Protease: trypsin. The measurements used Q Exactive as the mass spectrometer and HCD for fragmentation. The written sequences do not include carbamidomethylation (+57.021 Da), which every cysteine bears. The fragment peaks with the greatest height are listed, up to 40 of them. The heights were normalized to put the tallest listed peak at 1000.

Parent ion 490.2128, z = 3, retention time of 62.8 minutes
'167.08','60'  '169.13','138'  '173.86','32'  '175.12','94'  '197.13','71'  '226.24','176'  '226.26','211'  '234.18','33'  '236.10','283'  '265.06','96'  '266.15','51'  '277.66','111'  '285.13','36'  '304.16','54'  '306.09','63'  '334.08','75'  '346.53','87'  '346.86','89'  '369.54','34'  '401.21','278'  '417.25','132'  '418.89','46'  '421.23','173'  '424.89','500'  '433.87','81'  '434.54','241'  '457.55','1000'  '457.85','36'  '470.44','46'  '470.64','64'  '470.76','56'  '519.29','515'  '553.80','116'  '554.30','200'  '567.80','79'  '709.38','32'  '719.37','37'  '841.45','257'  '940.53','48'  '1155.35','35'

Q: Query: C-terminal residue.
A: R = arginine.

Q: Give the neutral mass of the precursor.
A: Take the m/z, subtract 1.00728, multiply what remains by 3, and you get 1467.617 Da.

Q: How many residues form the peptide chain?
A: It contains 12 residues.

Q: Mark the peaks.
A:
ion	m/z
y1 +R	175.12
y2 +E	304.16
y3 +L	417.25
y4 +H	554.30
y4(2+)	277.66
y7 +SSI	841.45
y7(2+)	421.23
y8(2+) +V	470.76
y9(2+) +P	519.29
y9(3+)	346.53
y11(3+) +PS[+79.9663]	434.54
b2 +S[+79.9663]P	265.06
y10-H3PO4(2+)	553.80
b2-H3PO4	167.08
b3-H3PO4	334.08
parent-H3PO4(3+)	457.55
internal PV-CO	169.13
internal PV	197.13
y9(3+) isotope	346.86

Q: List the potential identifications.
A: S[+79.9663]PS[+79.9663]PVSSIHLER (0.99)